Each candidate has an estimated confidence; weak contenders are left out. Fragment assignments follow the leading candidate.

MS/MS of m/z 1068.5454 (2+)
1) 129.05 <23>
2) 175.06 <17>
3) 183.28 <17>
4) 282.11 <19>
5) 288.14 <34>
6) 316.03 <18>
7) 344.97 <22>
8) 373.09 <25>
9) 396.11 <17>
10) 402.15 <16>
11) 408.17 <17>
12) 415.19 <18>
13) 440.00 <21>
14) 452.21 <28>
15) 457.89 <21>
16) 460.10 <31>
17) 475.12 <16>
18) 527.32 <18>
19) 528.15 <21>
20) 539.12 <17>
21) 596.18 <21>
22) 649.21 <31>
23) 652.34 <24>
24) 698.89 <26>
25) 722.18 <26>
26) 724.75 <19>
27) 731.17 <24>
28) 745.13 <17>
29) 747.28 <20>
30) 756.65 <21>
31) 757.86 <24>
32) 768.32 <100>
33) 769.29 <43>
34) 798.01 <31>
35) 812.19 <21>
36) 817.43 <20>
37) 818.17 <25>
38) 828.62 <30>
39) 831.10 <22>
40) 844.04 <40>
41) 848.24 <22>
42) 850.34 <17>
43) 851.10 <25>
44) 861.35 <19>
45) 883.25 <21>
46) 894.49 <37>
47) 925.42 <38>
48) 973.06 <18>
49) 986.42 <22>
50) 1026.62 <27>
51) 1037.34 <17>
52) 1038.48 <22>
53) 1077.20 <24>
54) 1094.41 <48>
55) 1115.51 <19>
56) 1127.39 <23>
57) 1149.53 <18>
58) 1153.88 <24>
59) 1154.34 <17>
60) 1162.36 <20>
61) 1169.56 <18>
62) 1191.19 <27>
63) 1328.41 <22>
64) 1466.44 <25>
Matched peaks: 373.09 y3; 768.32 y7; 883.25 y8; 1037.34 y10; 1094.41 y11; 1466.44 y15; 129.05 y1-H2O; 452.21 b4-H2O; 652.34 b6-H2O; 769.29 y7 iso1
Proposed peptide: IPQMTVMGIAGPGDPLANPEK
Assignment confidence: high
PTMs: none
Molecular formula: C93H154N24O29S2
Calculated mass: 2135.0755 Da
Bond coverage: 6 of 20
From protein: FeMo cofactor biosynthesis protein NifB (Tery_4133, Q10X83)
Protein's organism: Trichodesmium erythraeum
Residues whose order the peaks leave open: I1-V6, M7-A10, P12-G13, P15-N18, P19-K21

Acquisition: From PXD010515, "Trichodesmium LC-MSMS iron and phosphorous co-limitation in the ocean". Sample origin: Trichodesmium erythraeum IMS101. Recorded for this sample: strain: IMS101. Proteolysis was carried out with trypsin. The mass spectrometer was Orbitrap Fusion. Low-resolution MS/MS; allow 0.5 m/z on fragment masses.